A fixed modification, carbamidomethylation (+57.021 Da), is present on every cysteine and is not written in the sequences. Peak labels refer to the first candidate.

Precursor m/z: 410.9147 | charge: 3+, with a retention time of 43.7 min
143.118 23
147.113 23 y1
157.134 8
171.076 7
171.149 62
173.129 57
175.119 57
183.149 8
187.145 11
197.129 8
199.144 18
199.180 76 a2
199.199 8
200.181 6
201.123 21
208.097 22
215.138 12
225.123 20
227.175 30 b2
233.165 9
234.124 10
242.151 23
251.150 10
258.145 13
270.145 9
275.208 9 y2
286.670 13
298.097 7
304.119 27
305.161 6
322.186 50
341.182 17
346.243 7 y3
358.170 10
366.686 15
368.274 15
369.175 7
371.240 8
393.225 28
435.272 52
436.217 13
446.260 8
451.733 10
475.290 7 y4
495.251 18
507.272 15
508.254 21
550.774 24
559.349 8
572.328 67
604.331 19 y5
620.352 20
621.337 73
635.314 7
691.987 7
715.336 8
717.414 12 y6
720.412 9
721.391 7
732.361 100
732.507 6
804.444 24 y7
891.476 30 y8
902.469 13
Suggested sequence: LLLSSLEEAKK (confidence 0.99)
Mods: none | Elemental formula: C55H99N13O18 | Monoisotopic mass: 1229.7231 Da | Error: -0.7 ppm | Intensity explained: 18% | Bond coverage: 9 of 10 | Protein match: Clusterin (CLU, P17697) | Protein's organism: Bos taurus | Stretches of unproven order: none

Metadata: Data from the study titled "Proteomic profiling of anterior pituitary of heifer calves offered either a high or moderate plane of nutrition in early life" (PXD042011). Sample source (organism): Bos taurus. Recorded for this sample: material: anterior pituitary; time: 21 weeks of age. Proteins were subjected to digestion with trypsin. The instrument was Q Exactive HF, and the fragmentation method was HCD.